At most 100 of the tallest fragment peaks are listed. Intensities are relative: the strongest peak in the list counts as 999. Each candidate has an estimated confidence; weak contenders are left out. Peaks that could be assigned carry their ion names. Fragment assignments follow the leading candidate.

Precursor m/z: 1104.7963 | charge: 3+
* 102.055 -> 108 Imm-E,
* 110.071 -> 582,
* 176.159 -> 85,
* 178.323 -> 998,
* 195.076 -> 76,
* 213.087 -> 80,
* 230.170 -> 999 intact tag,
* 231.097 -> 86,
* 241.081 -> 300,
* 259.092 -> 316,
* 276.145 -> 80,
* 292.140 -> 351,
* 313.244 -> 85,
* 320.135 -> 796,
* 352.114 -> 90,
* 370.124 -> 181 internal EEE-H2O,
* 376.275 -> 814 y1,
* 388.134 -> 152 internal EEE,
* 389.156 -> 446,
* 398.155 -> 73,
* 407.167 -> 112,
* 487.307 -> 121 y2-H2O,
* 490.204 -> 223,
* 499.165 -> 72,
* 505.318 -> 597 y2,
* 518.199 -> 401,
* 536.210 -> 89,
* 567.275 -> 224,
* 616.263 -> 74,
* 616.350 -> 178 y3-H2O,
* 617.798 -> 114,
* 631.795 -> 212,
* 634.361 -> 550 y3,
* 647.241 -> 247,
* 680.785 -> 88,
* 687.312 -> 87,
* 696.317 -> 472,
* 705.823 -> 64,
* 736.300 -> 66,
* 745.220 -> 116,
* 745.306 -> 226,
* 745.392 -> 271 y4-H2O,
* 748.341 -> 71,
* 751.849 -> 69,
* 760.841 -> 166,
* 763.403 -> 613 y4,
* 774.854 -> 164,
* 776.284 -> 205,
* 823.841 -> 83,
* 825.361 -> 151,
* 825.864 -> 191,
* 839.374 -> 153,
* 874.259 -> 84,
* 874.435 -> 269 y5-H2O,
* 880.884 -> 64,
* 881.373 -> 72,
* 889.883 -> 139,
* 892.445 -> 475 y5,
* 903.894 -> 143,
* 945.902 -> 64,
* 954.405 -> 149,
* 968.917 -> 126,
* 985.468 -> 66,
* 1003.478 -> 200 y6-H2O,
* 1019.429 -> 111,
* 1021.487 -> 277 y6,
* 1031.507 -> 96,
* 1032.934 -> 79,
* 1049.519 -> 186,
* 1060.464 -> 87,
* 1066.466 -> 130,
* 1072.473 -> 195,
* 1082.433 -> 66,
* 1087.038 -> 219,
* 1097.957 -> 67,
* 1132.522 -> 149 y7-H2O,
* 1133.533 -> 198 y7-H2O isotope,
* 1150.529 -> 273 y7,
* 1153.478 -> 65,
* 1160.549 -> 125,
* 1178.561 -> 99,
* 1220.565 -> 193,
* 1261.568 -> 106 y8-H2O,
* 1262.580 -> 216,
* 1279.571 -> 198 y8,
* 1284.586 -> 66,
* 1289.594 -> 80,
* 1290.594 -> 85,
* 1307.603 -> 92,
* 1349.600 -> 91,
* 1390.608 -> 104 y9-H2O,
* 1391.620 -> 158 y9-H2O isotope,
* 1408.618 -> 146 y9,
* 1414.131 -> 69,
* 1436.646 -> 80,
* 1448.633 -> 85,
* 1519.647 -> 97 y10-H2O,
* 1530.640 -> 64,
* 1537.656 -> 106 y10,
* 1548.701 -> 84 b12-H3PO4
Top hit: [+229.1629]-M[+15.9949]GDVM[+15.9949]VLVDS[+79.9663]EEEEEEEEEEEEK[+229.1629]
How sure: confident, 99%
Modified residues: a TMT 6/10/11-plex tag on the N-terminus, oxidation on M1, oxidation on M5, phosphorylation on S10 and a TMT 6/10/11-plex tag on K23 | Molecular formula: C126[13C]8H213N26[15N]2O62PS2 | Theoretical neutral mass: 3311.3763 Da | Error: -2.8 ppm | Share of listed intensity explained: 38% | Bonds covered: 10 of 22 | Protein match: V-set and immunoglobulin domain-containing protein 10 (Vsig10, D3YX43) | Taxon: Mus musculus | Neutral mass: 3311.367 Da | Order not shown by the fragments: M1-E13

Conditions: The analysed material came from Mus musculus. Protein cleavage by trypsin. Spectra from Orbitrap Fusion Lumos.